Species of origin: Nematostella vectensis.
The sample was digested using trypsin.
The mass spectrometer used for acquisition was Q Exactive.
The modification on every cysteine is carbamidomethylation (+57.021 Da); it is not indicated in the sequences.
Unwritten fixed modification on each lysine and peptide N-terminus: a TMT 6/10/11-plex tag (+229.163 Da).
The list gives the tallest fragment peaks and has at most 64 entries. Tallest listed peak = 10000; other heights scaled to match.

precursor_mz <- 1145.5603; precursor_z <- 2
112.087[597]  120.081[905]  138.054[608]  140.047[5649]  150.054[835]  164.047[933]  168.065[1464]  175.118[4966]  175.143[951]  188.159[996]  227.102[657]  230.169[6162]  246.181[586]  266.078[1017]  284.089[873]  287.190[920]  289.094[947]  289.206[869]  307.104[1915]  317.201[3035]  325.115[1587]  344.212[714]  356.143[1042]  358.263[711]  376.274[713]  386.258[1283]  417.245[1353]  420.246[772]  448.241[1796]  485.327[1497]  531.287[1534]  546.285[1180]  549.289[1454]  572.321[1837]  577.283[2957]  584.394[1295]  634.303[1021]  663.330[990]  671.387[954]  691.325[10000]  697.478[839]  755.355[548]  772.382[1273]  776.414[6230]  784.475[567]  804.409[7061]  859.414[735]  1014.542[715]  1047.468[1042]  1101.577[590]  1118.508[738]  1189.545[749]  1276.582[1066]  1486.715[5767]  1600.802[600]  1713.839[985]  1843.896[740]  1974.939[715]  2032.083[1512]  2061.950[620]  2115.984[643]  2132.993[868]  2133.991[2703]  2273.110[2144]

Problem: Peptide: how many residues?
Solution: 20 residues.

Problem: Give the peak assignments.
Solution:
175.118	y1
417.245	y3
546.285	y4
772.382	y6
859.414	y7
1047.468	y9
1118.508	y10
1189.545	y11
1276.582	y12
1486.715	y14
1713.839	y17
317.201	b1
448.241	b2
577.283	b3
634.303	b4
691.325	b5
804.409	b6
1014.542	b8
1101.577	b9
755.355	y6-NH3
289.206	a1
420.246	a2
549.289	a3
663.330	a5
776.414	a6
227.102	int. PE
356.143	int. PEE
112.087	immonium R-NH3
230.169	cleaved tag

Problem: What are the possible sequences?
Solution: SMEGGIPLSAAGMSPEEIER
Conf.: 0.90

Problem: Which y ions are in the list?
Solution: y1, y3, y4, y6, y7, y9, y10, y11, y12, y14 and y17.